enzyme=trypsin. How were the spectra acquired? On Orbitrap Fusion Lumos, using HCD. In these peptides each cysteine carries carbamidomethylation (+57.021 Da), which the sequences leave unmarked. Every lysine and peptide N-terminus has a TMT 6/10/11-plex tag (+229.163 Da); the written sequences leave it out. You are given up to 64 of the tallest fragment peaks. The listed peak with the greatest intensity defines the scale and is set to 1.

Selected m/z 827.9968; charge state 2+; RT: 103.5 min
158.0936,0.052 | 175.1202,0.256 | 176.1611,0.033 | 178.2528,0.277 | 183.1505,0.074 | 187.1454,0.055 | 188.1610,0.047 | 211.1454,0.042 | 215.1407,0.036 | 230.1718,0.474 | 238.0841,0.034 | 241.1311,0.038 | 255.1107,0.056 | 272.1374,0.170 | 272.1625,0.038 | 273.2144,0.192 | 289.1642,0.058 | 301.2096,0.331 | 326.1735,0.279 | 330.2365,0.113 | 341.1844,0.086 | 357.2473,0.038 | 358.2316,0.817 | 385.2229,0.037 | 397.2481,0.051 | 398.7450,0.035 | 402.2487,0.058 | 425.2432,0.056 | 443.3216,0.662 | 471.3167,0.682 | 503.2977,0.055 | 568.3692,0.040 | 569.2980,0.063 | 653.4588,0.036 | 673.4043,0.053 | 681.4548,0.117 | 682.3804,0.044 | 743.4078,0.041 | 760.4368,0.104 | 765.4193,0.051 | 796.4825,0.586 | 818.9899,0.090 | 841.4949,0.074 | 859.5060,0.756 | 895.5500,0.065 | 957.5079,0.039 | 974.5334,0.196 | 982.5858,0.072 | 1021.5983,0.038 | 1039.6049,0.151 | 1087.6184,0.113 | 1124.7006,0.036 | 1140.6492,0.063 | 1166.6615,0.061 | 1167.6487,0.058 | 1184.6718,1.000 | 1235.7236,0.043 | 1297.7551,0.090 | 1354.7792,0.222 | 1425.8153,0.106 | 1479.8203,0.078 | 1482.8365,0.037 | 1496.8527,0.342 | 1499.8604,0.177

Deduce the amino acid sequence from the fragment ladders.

The precursor, m/z 827.9968 with charge state 2+, has neutral mass 1653.979 Da.

y series, C-terminal residue first, counted from water plus a proton (19.018):
y1 175.1202: +156.1024 = R
y2 289.1642: +114.0440 = N
y3 402.2487: +113.0845 = L/I
y4 503.2977: +101.0490 = T
y6 673.4043: +170.1066 = possibly A + V, or G + L/I
y7 760.4368: +87.0325 = S
y8 859.5060: +99.0692 = V
y9 974.5334: +115.0274 = D
y10 1087.6184: +113.0850 = L/I
y11 1184.6718: +97.0534 = P
y12 1297.7551: +113.0833 = L/I
y13 1354.7792: +57.0241 = G
From the last y ion up to MH+: 300.21 = A with the terminal +229.16

b series, N-terminal end first, starting from the mass of a proton (1.007):
b1 301.2096: +300.2023 = A with the terminal +229.16
b2 358.2316: +57.0220 = G
b3 471.3167: +113.0851 = L/I
b4 568.3692: +97.0525 = P
b5 681.4548: +113.0856 = L/I
b6 796.4825: +115.0277 = D
b7 895.5500: +99.0675 = V
b8 982.5858: +87.0358 = S
b9 1039.6049: +57.0191 = G

Given the precursor mass, the b ion at 1039.6049 and the y ion at 503.2977 break bonds that are 113.09 apart: L/I

The matching peptide is AGLPIDVSGLTINR; 1653.962 Da is its calculated mass. Telling L from I takes more than these masses.

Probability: 0.99
Explained peaks: y1 175.1202 | y2 289.1642 | y3 402.2487 | y4 503.2977 | y6 673.4043 | y7 760.4368 | y8 859.5060 | y9 974.5334 | y10 1087.6184 | y11 1184.6718 | y12 1297.7551 | y13 1354.7792 | b1 301.2096 | b2 358.2316 | b3 471.3167 | b4 568.3692 | b5 681.4548 | b6 796.4825 | b7 895.5500 | b8 982.5858 | b9 1039.6049 | y1-NH3 158.0936 | y2-NH3 272.1374 | y3-NH3 385.2229 | y7-NH3 743.4078 | y8-H2O 841.4949 | y9-NH3 957.5079 | y11-H2O 1166.6615 | y11-NH3 1167.6487 | b9-H2O 1021.5983 | b11-H2O 1235.7236 | a1 273.2144 | a2 330.2365 | a3 443.3216 | a5 653.4588 | parent-H2O++ 818.9899 | internal LP-CO 183.1505 | internal LT-CO 187.1454 | internal LP 211.1454 | internal LT 215.1407 | internal GLT 272.1625 | internal PID 326.1735 | internal PIDV 425.2432 | internal PIDVSG 569.2980 | tag ion 230.1718